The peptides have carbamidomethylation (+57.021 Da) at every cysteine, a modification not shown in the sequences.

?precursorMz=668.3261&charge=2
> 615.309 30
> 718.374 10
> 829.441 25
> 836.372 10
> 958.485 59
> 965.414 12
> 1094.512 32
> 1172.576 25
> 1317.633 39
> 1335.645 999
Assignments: y5 at 615.309, y6 at 829.441, y7 at 958.485, y9 at 1172.576, b6 at 836.372, b7 at 965.414, precursor at 1335.645
Best candidate: YDVEK[+86.0368]DEPVR
Confidence: toss-up, 40%
Measured neutral mass: 1334.638 Da

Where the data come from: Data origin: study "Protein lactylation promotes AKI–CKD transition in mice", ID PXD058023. The analysed material came from Mus musculus. The sample: material: kidney. Digested with trypsin. Recorded on timsTOF Pro. The peak lists were processed by MaxQuant, which moves fragments of known charge to their 1+ m/z.